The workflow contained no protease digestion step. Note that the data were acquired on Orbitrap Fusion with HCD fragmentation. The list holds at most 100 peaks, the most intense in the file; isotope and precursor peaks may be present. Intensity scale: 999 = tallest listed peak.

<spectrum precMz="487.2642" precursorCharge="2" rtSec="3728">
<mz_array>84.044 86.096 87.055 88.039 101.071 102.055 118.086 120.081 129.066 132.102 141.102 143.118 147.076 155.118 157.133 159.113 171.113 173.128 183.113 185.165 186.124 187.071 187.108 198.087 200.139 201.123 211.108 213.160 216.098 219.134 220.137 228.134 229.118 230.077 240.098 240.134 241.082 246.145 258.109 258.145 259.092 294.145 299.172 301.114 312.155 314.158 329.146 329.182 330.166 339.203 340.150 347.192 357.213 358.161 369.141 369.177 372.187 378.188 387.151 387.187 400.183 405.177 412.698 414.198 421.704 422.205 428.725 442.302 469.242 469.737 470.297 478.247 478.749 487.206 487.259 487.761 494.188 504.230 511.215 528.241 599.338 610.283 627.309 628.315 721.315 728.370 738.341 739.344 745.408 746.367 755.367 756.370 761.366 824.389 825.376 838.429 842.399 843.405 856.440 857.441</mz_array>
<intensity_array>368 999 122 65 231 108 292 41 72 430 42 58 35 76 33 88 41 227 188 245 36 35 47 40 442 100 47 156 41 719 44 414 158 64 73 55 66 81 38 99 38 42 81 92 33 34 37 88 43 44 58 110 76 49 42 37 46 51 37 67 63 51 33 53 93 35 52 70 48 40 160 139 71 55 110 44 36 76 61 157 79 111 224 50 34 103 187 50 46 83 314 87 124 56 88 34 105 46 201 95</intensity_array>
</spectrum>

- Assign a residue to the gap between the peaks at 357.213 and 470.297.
  The difference is 113.084, which corresponds to leucine or isoleucine (L/I), residue mass 113.084.

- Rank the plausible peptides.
  #1 VLSGIEEQV (prob. 98%)

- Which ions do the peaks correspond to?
  immonium L/I at 86.096; immonium E-H2O at 84.044; y1 at 118.086; a2 at 185.165; immonium Q at 101.071; b8 at 856.440; b5 at 470.297; y2-NH3 at 229.118; b2 at 213.160; y7 at 761.366; immonium E at 102.055; int LSG at 258.145; b8 iso1 at 857.441; y2 at 246.145; b6 at 599.338; y4 at 504.230; b4 at 357.213; a5 at 442.302; int SGIE at 387.187; int LSG-H2O at 240.134; y3-NH3 at 358.161; b4-H2O at 339.203; int EEQ-H2O at 369.141; int EEQ at 387.151; b8-H2O at 838.429
Likely interfering peptide: NLADNVQSI/2 at m/z 487.25, with y1 at 132.102; y2 at 219.134; b2 at 228.134; b3 at 299.172; y3 at 347.192; b4 at 414.198; b5 at 528.241; b6 at 627.309; y7 at 746.367; b7 at 755.367; b8 at 842.399